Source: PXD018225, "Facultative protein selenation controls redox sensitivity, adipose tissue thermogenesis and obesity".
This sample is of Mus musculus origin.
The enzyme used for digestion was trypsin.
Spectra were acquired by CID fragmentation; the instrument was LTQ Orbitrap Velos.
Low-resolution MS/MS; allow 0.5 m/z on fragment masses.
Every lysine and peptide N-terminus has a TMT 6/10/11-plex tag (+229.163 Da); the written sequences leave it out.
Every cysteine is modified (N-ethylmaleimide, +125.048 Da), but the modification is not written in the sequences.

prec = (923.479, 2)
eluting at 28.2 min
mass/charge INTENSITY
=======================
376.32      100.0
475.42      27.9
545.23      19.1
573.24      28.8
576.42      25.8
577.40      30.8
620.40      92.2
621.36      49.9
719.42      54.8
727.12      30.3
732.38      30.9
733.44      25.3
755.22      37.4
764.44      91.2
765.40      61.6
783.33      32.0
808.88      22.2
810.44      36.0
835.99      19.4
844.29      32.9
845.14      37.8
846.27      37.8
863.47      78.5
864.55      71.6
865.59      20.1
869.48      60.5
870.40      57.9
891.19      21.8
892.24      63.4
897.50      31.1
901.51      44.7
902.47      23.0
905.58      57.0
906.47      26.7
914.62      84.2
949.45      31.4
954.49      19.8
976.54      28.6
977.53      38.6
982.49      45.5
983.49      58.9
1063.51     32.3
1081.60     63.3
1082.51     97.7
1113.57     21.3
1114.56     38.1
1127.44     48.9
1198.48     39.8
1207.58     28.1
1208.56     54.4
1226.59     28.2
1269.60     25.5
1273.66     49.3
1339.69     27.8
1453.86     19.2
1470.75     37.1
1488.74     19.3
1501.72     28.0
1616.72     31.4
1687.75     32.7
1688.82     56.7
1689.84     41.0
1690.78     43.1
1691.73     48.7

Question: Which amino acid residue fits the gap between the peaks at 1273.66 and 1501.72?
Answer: The spacing of 228.06 matches cysteine (C) with N-ethylmaleimide, whose residue mass is 228.06.

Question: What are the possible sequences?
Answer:
#1 DCPLNTEAASNK	99%

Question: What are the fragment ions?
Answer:
* 376.32 = y1
* 475.42 = y7^2+
* 545.23 = a2
* 573.24 = b2
* 577.40 = y3
* 719.42 = y5
* 783.33 = b4
* 897.50 = b5
* 914.62 = precursor-H2O^2+
* 949.45 = y7
* 1063.51 = y8
* 1127.44 = b7
* 1198.48 = b8
* 1269.60 = b9
* 1273.66 = y10
* 1339.69 = b10-NH3
* 1470.75 = b11
* 1501.72 = y11

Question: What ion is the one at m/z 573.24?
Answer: Assignment for m/z 573.24: b2, i.e. the first 2 residues (DC), charge 1+.